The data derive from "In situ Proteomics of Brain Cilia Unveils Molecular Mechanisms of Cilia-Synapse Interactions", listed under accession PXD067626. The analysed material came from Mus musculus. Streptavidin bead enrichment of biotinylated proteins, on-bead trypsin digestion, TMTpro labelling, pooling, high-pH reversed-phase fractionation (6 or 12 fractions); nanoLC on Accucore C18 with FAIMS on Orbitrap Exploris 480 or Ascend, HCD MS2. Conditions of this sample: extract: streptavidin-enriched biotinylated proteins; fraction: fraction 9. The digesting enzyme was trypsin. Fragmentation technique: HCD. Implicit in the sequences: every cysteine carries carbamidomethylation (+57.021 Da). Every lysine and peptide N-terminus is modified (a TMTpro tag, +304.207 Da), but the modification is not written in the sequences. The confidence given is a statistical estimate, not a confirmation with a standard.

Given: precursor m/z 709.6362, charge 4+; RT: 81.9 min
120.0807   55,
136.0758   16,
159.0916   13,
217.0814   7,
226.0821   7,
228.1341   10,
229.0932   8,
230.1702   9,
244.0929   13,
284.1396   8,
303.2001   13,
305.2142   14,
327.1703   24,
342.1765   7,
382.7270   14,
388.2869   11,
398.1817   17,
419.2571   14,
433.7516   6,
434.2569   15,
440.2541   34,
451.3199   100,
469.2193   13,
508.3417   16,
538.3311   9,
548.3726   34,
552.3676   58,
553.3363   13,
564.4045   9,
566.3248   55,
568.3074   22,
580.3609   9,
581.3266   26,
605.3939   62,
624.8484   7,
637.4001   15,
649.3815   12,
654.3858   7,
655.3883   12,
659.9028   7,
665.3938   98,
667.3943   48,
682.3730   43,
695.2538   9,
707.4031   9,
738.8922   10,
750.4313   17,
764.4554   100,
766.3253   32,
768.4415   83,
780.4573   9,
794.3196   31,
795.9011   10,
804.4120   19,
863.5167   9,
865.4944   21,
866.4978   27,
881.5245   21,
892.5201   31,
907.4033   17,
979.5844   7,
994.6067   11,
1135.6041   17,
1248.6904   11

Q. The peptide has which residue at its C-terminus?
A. Lysine (K).

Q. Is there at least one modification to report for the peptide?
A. Negative.

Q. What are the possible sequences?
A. NFVVQNEINNMSFLITDTK [firm, 99%]

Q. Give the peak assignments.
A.
| m/z | ion |
|---|---|
| 120.0807 | imm F |
| 217.0814 | TD internal |
| 226.0821 | NE-18 internal |
| 228.1341 | VQ internal |
| 229.0932 | NN internal |
| 244.0929 | NE internal |
| 305.2142 | intact tag |
| 342.1765 | VQN internal |
| 419.2571 | b1 |
| 451.3199 | y1 |
| 538.3311 | a2 |
| 552.3676 | y2 |
| 566.3248 | b2 |
| 568.3074 | y17^4+ |
| 637.4001 | a3 |
| 649.3815 | y3-18 |
| 665.3938 | b3 |
| 667.3943 | y3 |
| 750.4313 | y4-18 |
| 764.4554 | b4 |
| 768.4415 | y4 |
| 863.5167 | y5-18 |
| 881.5245 | y5 |
| 892.5201 | b5 |
| 994.6067 | y6 |
| 1135.6041 | b7 |
| 1248.6904 | b8 |